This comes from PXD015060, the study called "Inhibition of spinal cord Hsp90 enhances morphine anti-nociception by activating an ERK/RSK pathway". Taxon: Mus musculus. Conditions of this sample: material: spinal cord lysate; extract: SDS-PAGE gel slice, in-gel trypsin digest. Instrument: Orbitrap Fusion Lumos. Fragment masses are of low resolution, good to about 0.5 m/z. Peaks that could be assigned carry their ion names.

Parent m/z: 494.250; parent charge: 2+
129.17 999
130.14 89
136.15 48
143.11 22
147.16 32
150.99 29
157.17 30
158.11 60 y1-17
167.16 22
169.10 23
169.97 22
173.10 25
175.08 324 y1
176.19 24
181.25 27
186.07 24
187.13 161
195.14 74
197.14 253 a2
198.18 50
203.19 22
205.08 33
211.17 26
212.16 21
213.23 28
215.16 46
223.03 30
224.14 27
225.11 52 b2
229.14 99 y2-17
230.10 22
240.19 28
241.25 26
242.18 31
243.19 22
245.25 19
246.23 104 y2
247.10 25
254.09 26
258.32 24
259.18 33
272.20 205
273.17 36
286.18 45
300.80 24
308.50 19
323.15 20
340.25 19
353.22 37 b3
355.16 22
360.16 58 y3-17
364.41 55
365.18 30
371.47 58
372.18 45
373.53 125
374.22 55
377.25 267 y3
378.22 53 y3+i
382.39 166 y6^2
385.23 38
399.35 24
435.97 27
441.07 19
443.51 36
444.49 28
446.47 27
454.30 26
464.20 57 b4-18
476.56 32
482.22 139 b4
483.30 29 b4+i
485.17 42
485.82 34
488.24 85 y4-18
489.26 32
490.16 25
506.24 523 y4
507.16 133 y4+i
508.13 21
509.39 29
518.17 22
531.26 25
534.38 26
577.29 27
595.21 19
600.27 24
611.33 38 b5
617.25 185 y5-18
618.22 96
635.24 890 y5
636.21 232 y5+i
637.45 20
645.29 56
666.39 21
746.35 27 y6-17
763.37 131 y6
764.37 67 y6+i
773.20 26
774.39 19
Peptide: [-17.0265]-QLKEEMAR
Probability correct: 0.99
Formula: C41H70N12O14S | Calculated monoisotopic mass: 986.4855 Da | Protein match: Peripherin (Prph, P15331) | Taxon: Mus musculus | Residues whose order the peaks leave open: Q1-L2